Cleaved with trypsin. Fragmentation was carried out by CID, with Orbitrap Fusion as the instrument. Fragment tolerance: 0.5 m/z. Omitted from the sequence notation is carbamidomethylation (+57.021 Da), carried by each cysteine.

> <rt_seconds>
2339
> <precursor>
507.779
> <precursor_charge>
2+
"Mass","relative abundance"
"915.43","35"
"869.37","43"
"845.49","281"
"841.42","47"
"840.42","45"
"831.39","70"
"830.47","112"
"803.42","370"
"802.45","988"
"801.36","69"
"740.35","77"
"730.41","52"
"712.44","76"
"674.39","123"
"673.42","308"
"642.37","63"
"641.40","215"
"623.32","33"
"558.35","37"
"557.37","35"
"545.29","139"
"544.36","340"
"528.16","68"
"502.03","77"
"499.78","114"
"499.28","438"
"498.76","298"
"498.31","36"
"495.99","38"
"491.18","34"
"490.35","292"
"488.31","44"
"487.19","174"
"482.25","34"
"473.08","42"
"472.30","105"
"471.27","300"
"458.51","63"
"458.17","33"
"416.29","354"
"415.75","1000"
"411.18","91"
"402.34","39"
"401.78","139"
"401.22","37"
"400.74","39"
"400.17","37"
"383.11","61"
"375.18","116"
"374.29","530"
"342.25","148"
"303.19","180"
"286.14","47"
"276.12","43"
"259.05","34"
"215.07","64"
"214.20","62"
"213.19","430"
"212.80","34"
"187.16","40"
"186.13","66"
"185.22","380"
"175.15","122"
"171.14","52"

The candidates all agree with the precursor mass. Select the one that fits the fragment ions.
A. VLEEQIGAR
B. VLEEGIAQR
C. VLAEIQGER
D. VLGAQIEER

The answer is VLEEGIAQR, option B.

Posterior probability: 99%
Assignments:
| m/z | ion |
|---|---|
| 802.45 | y7 |
| 374.29 | y3 |
| 213.19 | b2 |
| 185.22 | a2 |
| 803.42 | y7+i |
| 544.36 | y5 |
| 673.42 | y6 |
| 471.27 | b4 |
| 498.76 | p-H2O(2+) |
| 641.40 | b6 |
| 303.19 | y2 |
| 487.19 | y4 |
| 342.25 | b3 |
| 545.29 | y5+i |
| 401.78 | y7(2+) |
| 674.39 | y6+i |
| 175.15 | y1 |
| 375.18 | y3+i |
| 472.30 | b4+i |
| 712.44 | b7 |
| 642.37 | b6+i |
| 286.14 | y2-NH3 |
| 840.42 | b8 |
| 488.31 | y4+i |
| 623.32 | b6-H2O |